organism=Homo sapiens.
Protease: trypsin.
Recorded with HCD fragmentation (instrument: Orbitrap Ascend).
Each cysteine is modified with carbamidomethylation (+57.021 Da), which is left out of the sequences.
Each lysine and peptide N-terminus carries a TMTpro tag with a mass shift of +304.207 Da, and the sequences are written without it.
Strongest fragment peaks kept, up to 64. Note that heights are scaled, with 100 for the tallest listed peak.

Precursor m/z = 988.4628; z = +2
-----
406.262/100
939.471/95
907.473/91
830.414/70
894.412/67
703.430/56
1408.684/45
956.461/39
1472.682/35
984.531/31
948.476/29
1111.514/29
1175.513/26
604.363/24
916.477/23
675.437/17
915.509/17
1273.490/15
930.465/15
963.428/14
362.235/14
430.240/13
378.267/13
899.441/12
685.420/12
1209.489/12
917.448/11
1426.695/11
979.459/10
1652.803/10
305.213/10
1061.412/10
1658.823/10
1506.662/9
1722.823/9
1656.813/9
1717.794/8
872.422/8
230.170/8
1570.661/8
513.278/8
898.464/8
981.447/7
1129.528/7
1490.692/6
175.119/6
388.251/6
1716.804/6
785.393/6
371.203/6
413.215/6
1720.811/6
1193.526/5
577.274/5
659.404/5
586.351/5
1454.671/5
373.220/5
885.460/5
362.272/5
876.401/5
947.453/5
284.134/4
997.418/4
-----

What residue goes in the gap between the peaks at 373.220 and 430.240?
The residue mass of glycine (G) is 57.021, which matches the gap of 57.020.

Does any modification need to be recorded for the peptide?
Yes, record phosphorylation on S7 and oxidation on M11.

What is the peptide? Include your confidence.
TPTVPDS(+79.97)PGYM(+15.99)GPTR
Certainty: 99%

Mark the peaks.
175.119: y1, 305.213: tag ion, 373.220: y3, 378.267: a1, 406.262: b1, 413.215: y4-NH3, 430.240: y4, 513.278: y5-CH4SO, 577.274: y5, 586.351: b3-H2O, 604.363: b3, 675.437: a4, 685.420: b4-H2O, 703.430: b4, 830.414: y8-CH4SO, 876.401: y8-H2O, 894.412: y8, 915.509: b6, 939.471: precursor-H3PO4^2, 956.461: precursor-CH4SO^2, 963.428: y9-H3PO4, 979.459: precursor-H2O^2, 984.531: b7-H3PO4, 997.418: y9-CH4SO, 1061.412: y9, 1175.513: y11-H3PO4, 1209.489: y11-CH4SO, 1273.490: y11, 1472.682: y14-H3PO4, 1506.662: y14-CH4SO, 1570.661: y14

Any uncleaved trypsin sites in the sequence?
No site was missed.

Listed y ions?
y1, y3, y4, y5, y8, y9, y11 and y14.

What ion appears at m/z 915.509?
The signal at m/z 915.509 corresponds to b6, namely the first 6 residues (TPTVPD), charge 1+.